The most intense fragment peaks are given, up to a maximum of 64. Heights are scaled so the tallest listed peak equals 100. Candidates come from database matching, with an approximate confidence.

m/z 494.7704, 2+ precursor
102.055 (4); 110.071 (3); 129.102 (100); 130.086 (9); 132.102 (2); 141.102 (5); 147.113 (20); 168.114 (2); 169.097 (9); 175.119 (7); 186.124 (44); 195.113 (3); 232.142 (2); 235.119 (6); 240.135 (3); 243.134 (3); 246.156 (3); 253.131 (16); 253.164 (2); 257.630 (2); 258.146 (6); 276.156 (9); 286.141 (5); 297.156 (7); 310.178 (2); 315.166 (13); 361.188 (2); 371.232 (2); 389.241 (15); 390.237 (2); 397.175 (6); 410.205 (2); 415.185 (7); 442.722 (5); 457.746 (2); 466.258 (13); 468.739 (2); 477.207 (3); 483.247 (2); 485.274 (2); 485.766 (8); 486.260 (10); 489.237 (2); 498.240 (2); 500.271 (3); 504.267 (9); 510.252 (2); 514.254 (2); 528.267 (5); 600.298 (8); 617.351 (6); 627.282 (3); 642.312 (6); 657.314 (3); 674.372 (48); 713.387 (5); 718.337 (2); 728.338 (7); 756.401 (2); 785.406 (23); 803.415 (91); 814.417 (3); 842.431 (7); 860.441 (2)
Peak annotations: 147.113 [y1]; 276.156 [y2]; 389.241 [y3]; 504.267 [y4]; 617.351 [y5]; 674.372 [y6]; 803.415 [y7]; 466.258 [y8 2+]; 186.124 [b2]; 315.166 [b3]; 485.274 [b5]; 600.298 [b6]; 713.387 [b7]; 842.431 [b8]; 129.102 [y1-H2O]; 130.086 [y1-NH3]; 258.146 [y2-H2O]; 371.232 [y3-H2O]; 785.406 [y7-H2O]; 457.746 [y8-NH3 2+]; 168.114 [b2-H2O]; 169.097 [b2-NH3]; 297.156 [b3-H2O]; 485.766 [parent-H2O 2+]; 486.260 [parent-NH3 2+]; 243.134 [int LE]; 286.141 [int GLD]; 415.185 [int EGLD]; 102.055 [Imm-E]
Assignment: GKEGLDLEK - 99%
Chemical formula: C42H73N11O16
Mass error: +2.6 ppm
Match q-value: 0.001
Neutral mass: 987.526 Da
Specificity: one end was not made by the enzyme

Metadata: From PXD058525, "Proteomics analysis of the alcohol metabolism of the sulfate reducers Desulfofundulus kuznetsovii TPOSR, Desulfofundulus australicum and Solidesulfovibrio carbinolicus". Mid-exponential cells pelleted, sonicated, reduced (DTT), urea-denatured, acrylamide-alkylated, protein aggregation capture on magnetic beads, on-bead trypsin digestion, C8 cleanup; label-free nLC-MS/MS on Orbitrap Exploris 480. Experimental condition: organism: Desulfofundulus kuznetsovii; strain: TPOSR; material: cells; genotype: wild type; treatment: electron donor: lactate (control); dose: 20 mM; time: mid-exponential phase; setting: 55 °C. Proteins were digested with trypsin. Measured on Orbitrap Exploris 480 (HCD).